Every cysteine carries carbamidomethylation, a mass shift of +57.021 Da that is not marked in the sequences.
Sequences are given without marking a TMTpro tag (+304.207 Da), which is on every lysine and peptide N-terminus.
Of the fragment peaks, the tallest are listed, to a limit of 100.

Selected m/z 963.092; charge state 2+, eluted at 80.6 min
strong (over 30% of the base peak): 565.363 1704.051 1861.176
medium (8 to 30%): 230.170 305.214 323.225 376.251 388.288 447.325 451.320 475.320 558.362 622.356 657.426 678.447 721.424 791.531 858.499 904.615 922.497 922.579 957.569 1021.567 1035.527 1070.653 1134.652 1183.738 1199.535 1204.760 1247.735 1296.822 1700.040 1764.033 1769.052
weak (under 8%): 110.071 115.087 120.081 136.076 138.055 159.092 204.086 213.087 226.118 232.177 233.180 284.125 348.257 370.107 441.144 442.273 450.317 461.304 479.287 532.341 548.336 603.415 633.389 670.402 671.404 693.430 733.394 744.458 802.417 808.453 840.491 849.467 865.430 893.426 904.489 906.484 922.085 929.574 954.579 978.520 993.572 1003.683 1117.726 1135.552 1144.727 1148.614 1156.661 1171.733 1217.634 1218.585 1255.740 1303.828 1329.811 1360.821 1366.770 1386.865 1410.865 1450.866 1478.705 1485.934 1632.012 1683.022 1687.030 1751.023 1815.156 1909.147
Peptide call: AVM(ox)VSNVLLINK
Certainty: almost certain, 99%
PTMs: oxidation on M3 | Molecular formula: C74[13C]14H155N17[15N]4O23S | Theoretical neutral mass: 1924.1677 Da | Intensity explained: 54% | Cleavages seen: 11 of 11 | Protein: Guanine deaminase (Gda, Q9WTT6) | Precursor neutral mass: 1924.169 Da
Fragment matches:
ion	m/z
y2	565.36
y3	678.45
y1	451.32
b7	1021.57
b1	376.25
y4	791.53
b8-64	1070.65
y5	904.62
b7-64	957.57
b2	475.32
b9-64	1183.74
b8	1134.65
intact tag	305.21
a2	447.33
b9	1247.74
y8	1204.76
b6-64	858.50
b6	922.50
b3	622.36
b10-64	1296.82
b4	721.42
b4-64	657.43
a1	348.26
y10-64	1386.87
b10	1360.82
y6	1003.68
y7	1117.73
b5-64	744.46
y11-64	1485.93
y9	1303.83
b5	808.45
precursor-17^2	954.58
a7	993.57
b11-64	1410.87
b6-18	904.49
a4	693.43
y2-17	548.34
y10	1450.87

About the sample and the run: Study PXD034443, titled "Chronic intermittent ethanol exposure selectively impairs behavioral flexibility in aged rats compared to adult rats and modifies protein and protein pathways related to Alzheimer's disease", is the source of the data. organism=Rattus norvegicus. Sample conditions: material: hippocampus; time: young adult (8 weeks old at start); tmt mix: ethanol gavage and water gavage rats; fraction: 19. Protein cleavage by trypsin. Spectrometer: Q Exactive HF.